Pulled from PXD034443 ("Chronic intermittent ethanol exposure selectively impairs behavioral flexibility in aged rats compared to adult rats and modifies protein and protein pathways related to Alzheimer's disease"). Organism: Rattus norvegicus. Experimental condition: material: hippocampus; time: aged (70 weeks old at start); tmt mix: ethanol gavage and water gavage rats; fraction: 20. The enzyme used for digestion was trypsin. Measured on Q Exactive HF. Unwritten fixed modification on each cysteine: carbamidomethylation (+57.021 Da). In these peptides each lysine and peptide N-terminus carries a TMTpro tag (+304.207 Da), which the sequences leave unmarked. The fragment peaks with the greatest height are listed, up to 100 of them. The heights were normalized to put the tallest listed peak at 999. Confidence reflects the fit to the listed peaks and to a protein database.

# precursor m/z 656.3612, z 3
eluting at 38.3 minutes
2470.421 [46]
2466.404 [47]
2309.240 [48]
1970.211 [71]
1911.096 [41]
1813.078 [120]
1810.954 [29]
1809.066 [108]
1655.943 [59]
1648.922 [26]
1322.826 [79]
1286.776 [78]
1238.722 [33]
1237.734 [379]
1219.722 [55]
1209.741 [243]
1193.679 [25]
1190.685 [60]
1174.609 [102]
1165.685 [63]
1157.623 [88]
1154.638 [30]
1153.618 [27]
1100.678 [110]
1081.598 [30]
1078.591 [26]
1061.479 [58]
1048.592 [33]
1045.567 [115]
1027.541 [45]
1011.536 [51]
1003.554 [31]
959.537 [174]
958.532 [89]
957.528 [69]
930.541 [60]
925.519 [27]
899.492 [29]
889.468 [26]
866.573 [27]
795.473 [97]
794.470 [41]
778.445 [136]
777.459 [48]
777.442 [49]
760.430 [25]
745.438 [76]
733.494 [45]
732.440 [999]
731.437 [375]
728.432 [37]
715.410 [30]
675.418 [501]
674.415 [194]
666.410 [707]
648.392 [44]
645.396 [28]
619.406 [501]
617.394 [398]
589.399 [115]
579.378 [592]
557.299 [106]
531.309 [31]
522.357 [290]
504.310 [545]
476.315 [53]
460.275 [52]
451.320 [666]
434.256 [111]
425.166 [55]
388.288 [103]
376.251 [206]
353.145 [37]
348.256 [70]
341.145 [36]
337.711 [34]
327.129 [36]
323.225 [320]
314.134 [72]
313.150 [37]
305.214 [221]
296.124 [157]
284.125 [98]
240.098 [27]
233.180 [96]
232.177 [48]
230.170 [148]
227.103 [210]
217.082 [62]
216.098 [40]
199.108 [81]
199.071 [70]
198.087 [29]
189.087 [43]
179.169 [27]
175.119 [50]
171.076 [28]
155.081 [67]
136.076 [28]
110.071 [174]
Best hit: AQIGGPESEQSGAK (firm, 99%)
Modifications: only the fixed ones | Precursor error: +0.1 ppm | Bond coverage: 11 of 13 | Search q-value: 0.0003 | Taxon: Rattus norvegicus | Observed mass: 1966.062 Da
Ion assignments:
- 451.320: y1
- 522.357: y2
- 579.378: y3
- 666.410: y4
- 794.470: y5
- 376.251: b1
- 504.310: b2
- 617.394: b3
- 674.415: b4
- 731.437: b5
- 957.528: b7
- 777.442: y5-NH3
- 1027.541: b8-NH3
- 348.256: a1
- 476.315: a2
- 589.399: a3
- 198.087: internal-SGA-H2O
- 216.098: internal-SGA
- 284.125: internal-GPE
- 296.124: internal-PES-H2O
- 314.134: internal-PES
- 341.145: internal-GGPE
- 305.214: tag ion